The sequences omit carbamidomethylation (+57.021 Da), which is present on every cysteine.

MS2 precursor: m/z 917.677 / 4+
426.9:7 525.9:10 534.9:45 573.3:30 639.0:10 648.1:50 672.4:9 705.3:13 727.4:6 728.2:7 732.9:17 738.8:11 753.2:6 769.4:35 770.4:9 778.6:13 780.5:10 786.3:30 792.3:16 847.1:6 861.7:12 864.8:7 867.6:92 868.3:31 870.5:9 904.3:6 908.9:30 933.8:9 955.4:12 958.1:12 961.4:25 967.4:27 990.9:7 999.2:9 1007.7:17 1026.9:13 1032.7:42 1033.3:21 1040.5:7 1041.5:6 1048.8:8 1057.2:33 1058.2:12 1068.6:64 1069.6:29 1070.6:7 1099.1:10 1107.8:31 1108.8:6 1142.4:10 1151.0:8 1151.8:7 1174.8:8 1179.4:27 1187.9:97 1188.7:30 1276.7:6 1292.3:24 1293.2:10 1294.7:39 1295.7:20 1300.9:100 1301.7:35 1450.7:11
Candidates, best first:
* QKEQSEPDNRDEEESIVVTCPEPTTPVPEEAK - 90%
Modifications: only the fixed ones
Molecular formula: C152H243N41O62S
Theoretical neutral mass: 3666.6843 Da
Backbone bonds with an ion: 11 of 31
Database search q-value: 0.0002
Protein's organism: Eubacterium limosum
Measured neutral mass: 3666.679 Da
Ion assignments:
426.9 7 n/a
525.9 10 n/a
534.9 45 y10++
573.3 30 y5
639.0 10 n/a
648.1 50 y12++
672.4 9 y6
705.3 13 b18+++
727.4 6 n/a
728.2 7 y13++
732.9 17 n/a
738.8 11 b19+++
753.2 6 n/a
769.4 35 y7
770.4 9 y7 isotope
778.6 13 y14++
780.5 10 n/a
786.3 30 n/a
792.3 16 b20+++
847.1 6 n/a
861.7 12 n/a
864.8 7 n/a
867.6 92 b22+++
868.3 31 n/a
870.5 9 y8
904.3 6 n/a
908.9 30 n/a
933.8 9 y17++ or b24+++
955.4 12 n/a
958.1 12 b16++
961.4 25 n/a
967.4 27 b25+++
990.9 7 n/a
999.2 9 n/a
1007.7 17 b17++
1026.9 13 n/a
1032.7 42 b27+++
1033.3 21 n/a
1040.5 7 n/a
1041.5 6 n/a
1048.8 8 n/a
1057.2 33 b18++
1058.2 12 n/a
1068.6 64 y10
1069.6 29 y10 isotope
1070.6 7 n/a
1099.1 10 n/a
1107.8 31 b19++
1108.8 6 n/a
1142.4 10 n/a
1151.0 8 b30+++
1151.8 7 n/a
1174.8 8 b31+++ or y31-H2O+++
1179.4 27 n/a
1187.9 97 b20++
1188.7 30 n/a
1276.7 6 y12-H2O
1292.3 24 n/a
1293.2 10 n/a
1294.7 39 y12
1295.7 20 y12 isotope
1300.9 100 b22++
1301.7 35 n/a
1450.7 11 n/a

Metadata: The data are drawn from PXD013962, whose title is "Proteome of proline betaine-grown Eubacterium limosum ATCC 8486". The sample was taken from Eubacterium limosum. Anaerobic cultures harvested at OD600 0.45; cryogrinding, RIPA and urea/thiourea lysis, TCA precipitation, trypsin digestion; 2D LC (high-pH C18, 8 fractions, then low-pH C18) on Orbitrap Fusion with CID/ETD ion-trap MS2. The peptides result from digestion with trypsin. Mass spectrometer used: Orbitrap Fusion. Expect fragment mass errors of up to 0.5 m/z.